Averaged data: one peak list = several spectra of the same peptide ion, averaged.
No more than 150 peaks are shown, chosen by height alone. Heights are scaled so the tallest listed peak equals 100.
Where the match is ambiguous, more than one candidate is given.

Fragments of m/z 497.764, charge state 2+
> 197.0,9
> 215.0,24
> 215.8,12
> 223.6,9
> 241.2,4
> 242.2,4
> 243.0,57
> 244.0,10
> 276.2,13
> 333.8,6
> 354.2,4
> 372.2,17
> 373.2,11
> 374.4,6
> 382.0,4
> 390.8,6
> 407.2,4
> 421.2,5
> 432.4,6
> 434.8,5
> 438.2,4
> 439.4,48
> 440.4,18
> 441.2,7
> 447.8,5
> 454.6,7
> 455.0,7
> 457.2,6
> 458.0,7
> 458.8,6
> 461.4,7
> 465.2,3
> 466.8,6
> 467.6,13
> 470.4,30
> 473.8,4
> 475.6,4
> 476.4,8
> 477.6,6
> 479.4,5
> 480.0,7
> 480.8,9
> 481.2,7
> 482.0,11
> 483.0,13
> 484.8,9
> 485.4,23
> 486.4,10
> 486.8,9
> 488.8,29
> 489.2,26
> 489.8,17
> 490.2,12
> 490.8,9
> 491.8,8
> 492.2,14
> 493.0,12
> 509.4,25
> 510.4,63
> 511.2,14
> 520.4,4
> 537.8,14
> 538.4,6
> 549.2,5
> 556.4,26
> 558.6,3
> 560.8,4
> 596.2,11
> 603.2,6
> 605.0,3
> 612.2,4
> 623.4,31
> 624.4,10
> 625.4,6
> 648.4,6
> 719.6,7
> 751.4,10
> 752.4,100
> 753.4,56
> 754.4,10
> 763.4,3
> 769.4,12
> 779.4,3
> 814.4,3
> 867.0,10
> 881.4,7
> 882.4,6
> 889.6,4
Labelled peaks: 276.2 is y2 | 439.4 is y3 | 510.4 is y4 | 623.4 is y5 | 752.4 is y6 | 881.4 is y7 | 243.0 is b2 | 372.2 is b3 | 485.4 is b4 | 556.4 is b5 | 354.2 is b3-H2O | 538.4 is b5-H2O | 488.8 is parent-H2O 2+ | 440.4 is y3 iso1 | 511.2 is y4 iso1 | 624.4 is y5 iso1 | 753.4 is y6 iso1
Candidate peptides:
1. LEELAYTR, probability 99%
Monoisotopic mass: 993.5131 Da
Bond coverage: 6 of 7

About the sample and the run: Taxon: Danio rerio. Frag. method: CID. Expect fragment mass errors of up to 0.5 m/z.